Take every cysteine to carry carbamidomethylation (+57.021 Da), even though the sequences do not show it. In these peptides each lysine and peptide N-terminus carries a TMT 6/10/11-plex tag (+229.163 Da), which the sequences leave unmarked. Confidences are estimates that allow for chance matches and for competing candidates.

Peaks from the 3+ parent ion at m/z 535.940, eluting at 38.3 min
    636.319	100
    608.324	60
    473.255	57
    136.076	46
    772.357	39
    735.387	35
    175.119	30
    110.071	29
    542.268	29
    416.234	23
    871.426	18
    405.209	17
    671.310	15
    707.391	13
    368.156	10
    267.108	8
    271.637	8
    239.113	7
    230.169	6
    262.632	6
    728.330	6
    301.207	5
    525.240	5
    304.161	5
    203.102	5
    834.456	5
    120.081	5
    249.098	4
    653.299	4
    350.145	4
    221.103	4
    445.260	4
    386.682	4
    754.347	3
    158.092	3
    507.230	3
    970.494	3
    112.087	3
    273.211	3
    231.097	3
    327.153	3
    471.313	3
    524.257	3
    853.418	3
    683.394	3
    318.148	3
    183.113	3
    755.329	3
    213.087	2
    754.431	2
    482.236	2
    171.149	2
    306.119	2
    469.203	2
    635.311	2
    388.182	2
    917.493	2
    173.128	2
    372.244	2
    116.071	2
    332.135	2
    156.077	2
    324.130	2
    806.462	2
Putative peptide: ADGYVVTEHTER (secure, 99%)
Mods: only the fixed ones | Share of listed intensity explained: 93% | Bonds covered: 11 of 11 | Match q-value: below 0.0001 | Protein match: Probable glutamine--tRNA ligase (GlnRS, Q9Y105) | Organism: Drosophila melanogaster | Neutral mass: 1604.798 Da
Annotated peaks:
    636.319	100 = b4
    608.324	60 = a4
    473.255	57 = b3
    136.076	46 = Y immonium
    772.357	39 = y6
    735.387	35 = b5
    175.119	30 = y1
    110.071	29 = H immonium
    542.268	29 = y4
    416.234	23 = b2
    871.426	18 = y7
    405.209	17 = y3
    671.310	15 = y5
    707.391	13 = a5
    368.156	10 = internal-TEH
    267.108	8 = internal-EH
    271.637	8 = y4^2
    239.113	7 = internal-HT
    230.169	6 = tag ion
    262.632	6 = y4-18^2
    728.330	6 = n/a
    301.207	5 = b1
    525.240	5 = y4-17
    304.161	5 = y2
    203.102	5 = internal-TE-28
    834.456	5 = b6
    120.081	5 = n/a
    249.098	4 = internal-EH-18
    653.299	4 = n/a
    350.145	4 = internal-TEH-18
    221.103	4 = internal-HT-18
    445.260	4 = a3
    386.682	4 = y6^2
    754.347	3 = y6-18
    158.092	3 = y1-17
    507.230	3 = n/a
    970.494	3 = y8
    112.087	3 = R-17 immonium
    273.211	3 = a1
    231.097	3 = internal-TE
    327.153	3 = y5-18^2
    471.313	3 = n/a
    524.257	3 = y4-18
    853.418	3 = y7-18
    683.394	3 = n/a
    318.148	3 = n/a
    183.113	3 = n/a
    755.329	3 = y6-17
    213.087	2 = internal-TE-18
    754.431	2 = n/a
    482.236	2 = n/a
    171.149	2 = n/a
    306.119	2 = n/a
    469.203	2 = internal-TEHT
    635.311	2 = n/a
    388.182	2 = y3-17
    917.493	2 = b7-18
    173.128	2 = n/a
    372.244	2 = n/a
    116.071	2 = n/a
    332.135	2 = n/a
    156.077	2 = n/a
    324.130	2 = n/a
    806.462	2 = a6

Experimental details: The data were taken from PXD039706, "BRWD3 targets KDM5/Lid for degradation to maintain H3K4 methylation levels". The sample material stems from Drosophila melanogaster. Experimental condition: material: embryos; time: 18-24 h after egg laying; extract: anti-HA immunoprecipitation; mixed conditions: BRWD3-HA IP and Oregon-R control IP, 3 replicates each. enzyme=trypsin. Run on Orbitrap Fusion, fragmented with HCD.